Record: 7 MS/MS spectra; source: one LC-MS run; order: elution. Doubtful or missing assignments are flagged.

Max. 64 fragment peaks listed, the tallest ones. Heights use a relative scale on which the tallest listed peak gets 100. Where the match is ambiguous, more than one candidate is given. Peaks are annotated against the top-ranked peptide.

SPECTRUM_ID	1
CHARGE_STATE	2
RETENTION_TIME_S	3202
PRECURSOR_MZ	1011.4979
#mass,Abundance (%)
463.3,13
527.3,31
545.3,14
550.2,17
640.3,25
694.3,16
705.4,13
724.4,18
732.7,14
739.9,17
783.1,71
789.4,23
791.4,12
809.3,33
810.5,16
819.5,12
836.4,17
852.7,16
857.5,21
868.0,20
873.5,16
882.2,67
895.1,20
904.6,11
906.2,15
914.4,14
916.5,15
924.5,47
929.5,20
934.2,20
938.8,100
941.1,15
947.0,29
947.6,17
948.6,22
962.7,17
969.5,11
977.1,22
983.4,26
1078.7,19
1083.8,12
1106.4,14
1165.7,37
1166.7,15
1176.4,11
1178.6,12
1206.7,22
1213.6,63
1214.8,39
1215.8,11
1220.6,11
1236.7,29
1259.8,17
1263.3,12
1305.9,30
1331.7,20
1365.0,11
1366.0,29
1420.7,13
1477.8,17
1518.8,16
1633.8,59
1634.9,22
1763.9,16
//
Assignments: 938.8 is b17²⁺ | 783.1 is y14²⁺ | 882.2 is b16²⁺ | 1213.6 is b11 | 1633.8 is b15 | 1165.7 is y10 | 809.3 is y7 | 527.3 is b5-H2O | 1236.7 is y11 | 640.3 is b6-H2O | 1634.9 is b15+i | 857.5 is b8 | 1078.7 is y9 | 724.4 is b13²⁺ | 1477.8 is y13 | 947.6 is y8-H2O | 810.5 is y7+i | 1518.8 is b14 | 1166.7 is y10+i | 545.3 is b5
First choice: [Formyl]-ENADSLQASLRPHADELK
Probability: 85%
Alternative assignments: -
Error: -0.1 ppm

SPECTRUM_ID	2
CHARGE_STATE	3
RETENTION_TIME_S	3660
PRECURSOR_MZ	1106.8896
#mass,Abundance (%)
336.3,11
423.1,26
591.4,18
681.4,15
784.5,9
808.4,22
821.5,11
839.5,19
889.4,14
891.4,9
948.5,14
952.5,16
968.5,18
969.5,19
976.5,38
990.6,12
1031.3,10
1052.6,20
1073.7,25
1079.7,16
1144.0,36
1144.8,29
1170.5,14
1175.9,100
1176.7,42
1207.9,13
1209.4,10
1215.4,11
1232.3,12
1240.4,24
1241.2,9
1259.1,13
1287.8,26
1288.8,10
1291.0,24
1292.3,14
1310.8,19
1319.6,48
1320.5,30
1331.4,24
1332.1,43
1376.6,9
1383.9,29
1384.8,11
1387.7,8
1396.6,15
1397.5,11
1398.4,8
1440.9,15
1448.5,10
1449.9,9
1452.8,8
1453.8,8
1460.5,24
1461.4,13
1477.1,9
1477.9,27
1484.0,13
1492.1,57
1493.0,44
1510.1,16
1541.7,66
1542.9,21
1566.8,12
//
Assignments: 1175.9 is y23²⁺ | 1541.7 is y30²⁺ | 1492.1 is y29²⁺ | 1319.6 is y26²⁺ | 1383.9 is y27²⁺ | 1073.7 is y11 | 1240.4 is y24²⁺ | 839.5 is b8 | 968.5 is b9 | 681.4 is b6 | 1170.5 is y12 | 889.4 is y9 | 336.3 is b3 | 1215.4 is b23²⁺ | 821.5 is b8-H2O or y24-H2O³⁺ | 1448.5 is y28²⁺ | 784.5 is y23³⁺ | 1452.8 is y15 | 1453.8 is y15+i
First choice: VHVSEEGTEPEAM[Oxidation]LQVLGPKPALPAGTEDTAK via the M+1 peak
Probability: 35%
Alternative assignments: VHVSEEGTEPEAM[Oxidation]LQ[Deamidated]VLGPKPALPAGTEDTAK (30%)

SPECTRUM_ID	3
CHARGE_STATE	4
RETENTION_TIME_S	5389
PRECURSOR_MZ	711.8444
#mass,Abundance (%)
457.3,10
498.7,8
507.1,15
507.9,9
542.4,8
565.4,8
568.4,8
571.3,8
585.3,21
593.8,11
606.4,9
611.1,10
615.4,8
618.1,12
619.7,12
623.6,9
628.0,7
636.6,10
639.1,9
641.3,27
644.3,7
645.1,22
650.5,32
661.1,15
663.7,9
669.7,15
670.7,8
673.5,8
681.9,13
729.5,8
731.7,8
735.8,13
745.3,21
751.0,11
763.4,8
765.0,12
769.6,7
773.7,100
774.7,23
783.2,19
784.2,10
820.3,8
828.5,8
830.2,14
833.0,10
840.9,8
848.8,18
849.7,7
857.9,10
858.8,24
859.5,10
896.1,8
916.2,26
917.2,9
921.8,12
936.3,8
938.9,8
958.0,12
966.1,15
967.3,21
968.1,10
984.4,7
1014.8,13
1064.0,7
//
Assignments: 773.7 is y14²⁺ | 650.5 is b11²⁺ | 916.2 is y17²⁺ | 858.8 is y16²⁺ | 830.2 is y15²⁺ | 593.8 is b10²⁺ | 457.3 is b7²⁺ | 565.4 is b9²⁺
First choice: N[Deamidated]WRDPDQTDGLGLSYLSSHIANVER
Probability: 40%
Alternative assignments: NWRDPDQ[Deamidated]TDGLGLSYLSSHIANVER (30%); NWRDPDQTDGLGLSYLSSHIAN[Deamidated]VER (10%)

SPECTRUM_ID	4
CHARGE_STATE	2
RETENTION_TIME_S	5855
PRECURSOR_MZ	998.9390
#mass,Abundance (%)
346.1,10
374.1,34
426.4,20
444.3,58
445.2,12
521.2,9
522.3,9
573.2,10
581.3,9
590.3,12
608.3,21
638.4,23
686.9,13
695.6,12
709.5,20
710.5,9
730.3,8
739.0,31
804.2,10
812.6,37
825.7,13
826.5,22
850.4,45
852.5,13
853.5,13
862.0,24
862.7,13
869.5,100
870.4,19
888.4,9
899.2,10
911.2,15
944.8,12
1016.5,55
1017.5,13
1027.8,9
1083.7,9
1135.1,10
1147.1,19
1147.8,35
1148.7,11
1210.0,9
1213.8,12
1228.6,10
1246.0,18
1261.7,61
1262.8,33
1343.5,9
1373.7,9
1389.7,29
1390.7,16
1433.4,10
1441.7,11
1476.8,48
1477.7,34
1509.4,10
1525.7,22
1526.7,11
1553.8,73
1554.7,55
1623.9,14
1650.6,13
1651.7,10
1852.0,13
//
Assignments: 869.5 is y8 | 1553.8 is b13 | 1261.7 is y11 | 444.3 is y4 | 1554.7 is b13+i | 1016.5 is y9 | 1476.8 is y13 | 850.4 is b7 | 812.6 is y14²⁺ | 1147.8 is y10 | 1477.7 is y13+i | 374.1 is b3 | 1262.8 is y11+i | 739.0 is y13²⁺ | 1389.7 is y12 | 862.0 is y15²⁺ | 638.4 is y6 | 1525.7 is a13 | 608.3 is b5 | 426.4 is y4-H2O or y8-H2O²⁺ | 709.5 is y7 | 870.4 is y8+i | 1390.7 is y12+i | 1623.9 is y14 | 1650.6 is b14 | 1017.5 is y9+i | 695.6 is y12²⁺ | 445.2 is y4+i | 590.3 is b5-H2O | 1148.7 is y10+i | 1651.7 is b14+i | 346.1 is a3 | 521.2 is b4 | 581.3 is y5 | 710.5 is y7+i
First choice: [Formyl]-MDVFSQNMFC[Carbamidomethyl]AGHPSLK
Probability: 85%
Alternative assignments: -
Error: -0.3 ppm

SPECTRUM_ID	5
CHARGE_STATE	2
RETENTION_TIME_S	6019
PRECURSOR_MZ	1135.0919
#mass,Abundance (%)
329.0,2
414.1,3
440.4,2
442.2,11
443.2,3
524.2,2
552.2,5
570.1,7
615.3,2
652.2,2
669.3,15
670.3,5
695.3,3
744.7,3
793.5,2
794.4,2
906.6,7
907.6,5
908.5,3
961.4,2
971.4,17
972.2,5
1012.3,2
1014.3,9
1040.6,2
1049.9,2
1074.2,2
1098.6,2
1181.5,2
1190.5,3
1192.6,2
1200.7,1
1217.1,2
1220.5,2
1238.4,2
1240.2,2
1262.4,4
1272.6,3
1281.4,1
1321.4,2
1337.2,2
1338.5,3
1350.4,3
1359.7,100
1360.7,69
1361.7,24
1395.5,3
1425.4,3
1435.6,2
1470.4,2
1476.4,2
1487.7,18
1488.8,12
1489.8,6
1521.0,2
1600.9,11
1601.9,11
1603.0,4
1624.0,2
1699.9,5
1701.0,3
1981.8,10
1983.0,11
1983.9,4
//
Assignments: 1359.7 is y11 | 1360.7 is y11+i | 1487.7 is y12 | 971.4 is y16²⁺ | 669.3 is b6 | 1488.8 is y12+i | 442.2 is b4 | 1600.9 is y13 | 1983.0 is b17+i | 1601.9 is y13+i | 1981.8 is b17 | 570.1 is b5 | 1699.9 is y14 | 670.3 is b6+i | 552.2 is b5-H2O | 695.3 is y5 | 414.1 is a4 | 443.2 is b4+i | 1701.0 is y14+i | 794.4 is y6 | 329.0 is b3 | 652.2 is b6-NH3
First choice: [Formyl]-NADLQVLKPEPELVYEDLR
Probability: 85%
Alternative assignments: -
Error: +2.4 ppm

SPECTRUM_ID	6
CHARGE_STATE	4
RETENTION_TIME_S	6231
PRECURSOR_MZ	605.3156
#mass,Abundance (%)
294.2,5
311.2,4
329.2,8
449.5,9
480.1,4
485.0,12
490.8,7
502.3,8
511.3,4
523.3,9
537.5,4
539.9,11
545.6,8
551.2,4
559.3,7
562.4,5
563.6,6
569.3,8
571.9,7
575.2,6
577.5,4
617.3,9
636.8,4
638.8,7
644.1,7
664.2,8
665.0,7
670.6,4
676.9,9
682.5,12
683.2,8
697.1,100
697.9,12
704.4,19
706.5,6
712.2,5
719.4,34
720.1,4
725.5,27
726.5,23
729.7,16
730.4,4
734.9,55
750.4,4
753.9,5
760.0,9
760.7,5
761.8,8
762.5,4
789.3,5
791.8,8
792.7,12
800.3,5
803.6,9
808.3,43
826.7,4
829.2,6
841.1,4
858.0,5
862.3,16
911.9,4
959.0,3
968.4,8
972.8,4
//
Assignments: 697.1 is y19³⁺ | 734.9 is y20³⁺ | 808.3 is b15²⁺ | 704.4 is y6 | 862.3 is y15²⁺ | 485.0 is b14³⁺ | 803.6 is y7 | 617.3 is y5 | 968.4 is y17²⁺ | 502.3 is y4 | 329.2 is b3 | 826.7 is y14²⁺
First choice: SKLPGIVAEGRDDLYVSDAFHK via the M+1 peak
Probability: 20%
Alternative assignments: SKLPGIVAEGR[Deamidated]DDLYVSDAFHK (15%)

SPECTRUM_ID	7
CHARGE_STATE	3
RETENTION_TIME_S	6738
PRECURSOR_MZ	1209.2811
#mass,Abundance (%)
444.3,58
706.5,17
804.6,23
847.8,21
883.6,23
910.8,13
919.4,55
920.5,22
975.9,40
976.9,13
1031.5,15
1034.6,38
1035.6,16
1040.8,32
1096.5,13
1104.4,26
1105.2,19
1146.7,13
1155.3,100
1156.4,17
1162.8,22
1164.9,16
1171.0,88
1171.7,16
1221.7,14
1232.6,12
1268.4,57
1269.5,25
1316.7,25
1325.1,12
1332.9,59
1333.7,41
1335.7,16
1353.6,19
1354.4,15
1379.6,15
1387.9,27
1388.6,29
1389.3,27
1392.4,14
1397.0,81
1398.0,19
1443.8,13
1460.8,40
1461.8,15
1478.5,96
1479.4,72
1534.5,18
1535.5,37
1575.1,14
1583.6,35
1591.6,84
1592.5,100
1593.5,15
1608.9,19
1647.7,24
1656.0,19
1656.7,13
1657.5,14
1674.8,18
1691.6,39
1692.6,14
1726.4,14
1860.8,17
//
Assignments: 1155.3 is y21²⁺ | 1478.5 is y26²⁺ | 1171.0 is y31³⁺ | 1591.6 is b28²⁺ or y28²⁺ | 1397.0 is y25²⁺ | 1332.9 is y24²⁺ | 444.3 is y4 | 1268.4 is y23²⁺ | 919.4 is y8 | 975.9 is y18²⁺ | 1460.8 is y13 | 1691.6 is y30²⁺ | 1034.6 is y9 | 1040.8 is y19²⁺ | 1387.9 is y25-H2O²⁺ | 1104.4 is y20²⁺ or y29³⁺ | 1316.7 is b11 | 883.6 is y16²⁺ | 804.6 is y14²⁺ | 920.5 is y8+i | 1162.8 is y10 | 1353.6 is b24²⁺ | 1656.0 is y29²⁺ | 1674.8 is b14 | 706.5 is y6 | 1035.6 is y9+i | 1031.5 is y19-H2O²⁺ | 1461.8 is y13+i | 1443.8 is y13-NH3
First choice: DKAQNLYQELLTQEGQASFQGLKDNVFDGLVR via the M+1 peak
Probability: 60%
Alternative assignments: DKAQNLYQELLTQ[Deamidated]EGQASFQGLKDNVFDGLVR (10%); DKAQNLYQELLTQEGQ[Deamidated]ASFQGLKDNVFDGLVR (5%)

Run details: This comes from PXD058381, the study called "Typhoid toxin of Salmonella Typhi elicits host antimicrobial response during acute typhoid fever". Material from Homo sapiens was analysed. Sample conditions: material: blood plasma, immunodepleted of 14 abundant proteins. enzyme=trypsin. Fragment spectra were generated by CID and measured on LTQ Orbitrap Elite. Fragment tolerance: 0.5 m/z.